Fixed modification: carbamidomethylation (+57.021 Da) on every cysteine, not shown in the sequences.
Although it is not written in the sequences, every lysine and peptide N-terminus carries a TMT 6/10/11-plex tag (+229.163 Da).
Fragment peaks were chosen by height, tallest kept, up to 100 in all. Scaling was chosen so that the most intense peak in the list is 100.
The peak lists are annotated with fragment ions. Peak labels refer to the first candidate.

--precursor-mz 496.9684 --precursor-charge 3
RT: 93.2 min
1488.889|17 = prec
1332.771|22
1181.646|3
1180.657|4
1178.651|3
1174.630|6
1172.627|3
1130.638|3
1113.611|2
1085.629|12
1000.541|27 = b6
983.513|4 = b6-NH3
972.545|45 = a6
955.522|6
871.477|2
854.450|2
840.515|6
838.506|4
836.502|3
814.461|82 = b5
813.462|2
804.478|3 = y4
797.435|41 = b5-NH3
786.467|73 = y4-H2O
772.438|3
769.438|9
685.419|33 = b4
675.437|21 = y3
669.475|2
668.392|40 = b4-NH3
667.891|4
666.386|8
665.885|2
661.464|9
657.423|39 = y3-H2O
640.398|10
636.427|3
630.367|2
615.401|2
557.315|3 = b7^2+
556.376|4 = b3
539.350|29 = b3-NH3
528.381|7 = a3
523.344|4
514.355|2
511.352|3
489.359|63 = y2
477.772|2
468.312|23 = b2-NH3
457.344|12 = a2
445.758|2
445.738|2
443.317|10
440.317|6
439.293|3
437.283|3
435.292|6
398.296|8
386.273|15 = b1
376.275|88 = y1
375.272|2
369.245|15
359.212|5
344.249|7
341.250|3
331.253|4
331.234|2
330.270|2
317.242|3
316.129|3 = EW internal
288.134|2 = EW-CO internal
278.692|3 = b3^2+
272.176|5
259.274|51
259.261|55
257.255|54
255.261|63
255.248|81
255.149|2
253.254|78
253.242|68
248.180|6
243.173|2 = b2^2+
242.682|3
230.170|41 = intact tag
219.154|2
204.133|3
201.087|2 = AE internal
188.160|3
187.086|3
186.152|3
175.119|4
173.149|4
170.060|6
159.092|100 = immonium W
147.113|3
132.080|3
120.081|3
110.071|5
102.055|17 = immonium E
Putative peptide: RVAEEWIK [99%]
Modified residues: only the fixed ones
Molecular formula: C63[13C]8H115N15[15N]2O17
Error: -2.2 ppm
Bonds covered: 7 of 7
Protein match: MICOS complex subunit MIC60 (MGAL_10B032260, A0A8B6F587)
Precursor neutral mass: 1487.883 Da
Order not fixed by the main ion series: none

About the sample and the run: Sampled organism(s): Mytilus galloprovincialis. Experimental condition: material: oocytes; multiplexed conditions: seawater control, DMSO 1.5 M, ethylene glycol 1.5 M, each cryoprotectant with flash freezing or monitored slow freezing; fraction: 5. Digestion: trypsin. Instrument | LTQ Orbitrap Elite.